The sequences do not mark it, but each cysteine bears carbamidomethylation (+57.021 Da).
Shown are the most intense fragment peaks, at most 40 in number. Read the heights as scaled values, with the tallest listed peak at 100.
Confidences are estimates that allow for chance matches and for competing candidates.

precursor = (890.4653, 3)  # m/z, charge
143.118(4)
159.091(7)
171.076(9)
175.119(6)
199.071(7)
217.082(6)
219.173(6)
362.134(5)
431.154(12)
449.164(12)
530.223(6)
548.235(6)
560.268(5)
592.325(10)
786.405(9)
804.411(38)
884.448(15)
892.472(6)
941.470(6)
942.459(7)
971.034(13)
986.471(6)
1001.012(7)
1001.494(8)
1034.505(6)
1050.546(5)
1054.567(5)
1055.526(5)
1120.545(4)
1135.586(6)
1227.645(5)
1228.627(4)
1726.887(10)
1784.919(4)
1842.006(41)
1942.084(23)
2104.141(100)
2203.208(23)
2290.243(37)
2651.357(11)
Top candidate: ESYSVYVYKVLK[+42.0106]QVHPDTGISSK
Confidence: very low
Runners-up: ESYSVYVYK[+42.0106]VLKQVHPDTGISSK [very low]
Observed mass: 2668.374 Da
Peak labels, assuming the first:
| m/z | ion |
|---|---|
| 592.325 | y6 |
| 804.411 | y8 |
| 941.470 | y9 |
| 1842.006 | y16 |
| 971.034 | y17++ |
| 2104.141 | y18 |
| 2203.208 | y19 |
| 2290.243 | y20 |
| 217.082 | b2 |
| 560.268 | b9++ |
| 786.405 | y8-H2O |
| 199.071 | b2-H2O |
| 362.134 | b3-H2O |
| 449.164 | b4-H2O |
| 548.235 | b5-H2O |
| 884.448 | precursor-H2O+++ |
| 143.118 | imm K(ac) |

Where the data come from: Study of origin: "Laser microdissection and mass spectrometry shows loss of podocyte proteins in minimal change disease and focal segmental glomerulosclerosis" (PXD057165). This sample is of Homo sapiens origin. Conditions of this sample: material: kidney glomeruli (laser-microdissected, FFPE biopsy); clinical group: membranous nephropathy. Digestion enzyme: trypsin. Instrument | Q Exactive.